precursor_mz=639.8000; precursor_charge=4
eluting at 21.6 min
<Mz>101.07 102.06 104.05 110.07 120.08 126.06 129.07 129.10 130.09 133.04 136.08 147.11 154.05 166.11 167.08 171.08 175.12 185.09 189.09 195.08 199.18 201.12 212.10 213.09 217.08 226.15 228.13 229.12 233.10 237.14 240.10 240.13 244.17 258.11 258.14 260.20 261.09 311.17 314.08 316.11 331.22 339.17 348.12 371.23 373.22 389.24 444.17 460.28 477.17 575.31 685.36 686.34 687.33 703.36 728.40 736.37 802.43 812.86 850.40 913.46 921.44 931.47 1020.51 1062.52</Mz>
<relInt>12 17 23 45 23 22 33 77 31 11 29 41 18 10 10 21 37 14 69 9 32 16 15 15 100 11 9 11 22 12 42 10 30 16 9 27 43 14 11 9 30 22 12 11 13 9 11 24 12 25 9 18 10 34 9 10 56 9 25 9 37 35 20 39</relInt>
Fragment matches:
y1 147.11
y2 260.20
y3 389.24
y4 460.28
y5 575.31
y6 703.36
y7 802.43
y8 931.47
y9 1062.52
y1-18 129.10
y1-17 130.09
y3-18 371.23
y6-18 685.36
y6-17 686.34
y8-18 913.46
internal-DAE 316.11
internal-SEM 348.12
internal-QDAE 444.17
internal-SEME 477.17
Imm-Q 101.07
Imm-E 102.06
Imm-M 104.05
Imm-F 120.08
Imm-Y 136.08
Peptide call: [Carbamyl]-TSGPFEPDLYKSEMEVQDAELK
Chance of being right: 0.90
Modified residues: carbamylation on the N-terminus
Formula: C111H170N26O41S
Theoretical neutral mass: 2555.1738 Da
Explained intensity: 40%
Cleavages seen: 9 of 21
Taxon: Homo sapiens
Stretches of unproven order: T1-E13

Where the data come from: Source organism: Homo sapiens. Recorded for this sample: strain: HUVEC (primary human umbilical vein endothelial cells); material: cell culture supernatant (secretome); treatment: interleukin-1 beta; method: shotgun LC-MS/MS, Q Exactive. Note that fragmentation was by HCD.